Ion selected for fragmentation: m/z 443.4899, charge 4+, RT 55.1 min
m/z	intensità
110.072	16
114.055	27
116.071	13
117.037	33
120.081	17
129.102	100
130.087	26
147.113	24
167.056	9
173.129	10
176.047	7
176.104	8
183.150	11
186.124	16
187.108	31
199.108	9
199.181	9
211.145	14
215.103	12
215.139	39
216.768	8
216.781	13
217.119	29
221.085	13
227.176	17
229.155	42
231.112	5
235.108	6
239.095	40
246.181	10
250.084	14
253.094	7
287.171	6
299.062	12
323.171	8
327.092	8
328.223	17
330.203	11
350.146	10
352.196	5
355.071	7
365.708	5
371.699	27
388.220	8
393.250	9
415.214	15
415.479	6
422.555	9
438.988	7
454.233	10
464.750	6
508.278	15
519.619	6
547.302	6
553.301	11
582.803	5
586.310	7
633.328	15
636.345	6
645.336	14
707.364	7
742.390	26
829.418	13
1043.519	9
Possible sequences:
* (+42.01)-ATGKTVKDVSPHDFVK (high)
Mods: acetylation on the N-terminus
Elemental formula: C79H127N21O25
Theoretical neutral mass: 1769.9312 Da
Precursor error: -0.4 ppm
Share of listed intensity explained: 52%
Precursor neutral mass: 1769.930 Da
Peak identities:
110.07: imm(H)
114.06: b1
120.08: imm(F)
129.10: y1-H2O
130.09: y1-NH3
147.11: y1
187.11: a2
215.10: b2
229.16: y2-NH3
246.18: y2
287.17: int. TGK
323.17: y5++
350.15: int. PHD
371.70: y6++
388.22: int. TGKT
393.25: y3
415.21: y7++
438.99: precursor-H2O++++
464.75: y8++
508.28: y4
519.62: y14+++
553.30: y15+++
586.31: y10++
645.34: y5
742.39: y6
829.42: y7
1043.52: y9

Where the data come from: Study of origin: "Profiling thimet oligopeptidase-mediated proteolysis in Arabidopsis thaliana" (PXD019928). Taxonomy: Arabidopsis thaliana. Leaves ground in liquid N2, extracted with 10% TCA in acetone; peptides isolated by SCX SPE, desalted on C18; nanoLC on HSS T3 C18, 5-40% acetonitrile gradient; Q Exactive HF-X positive mode, top-20 DDA HCD. enzyme=trypsin. Spectrometer: Q Exactive HF-X.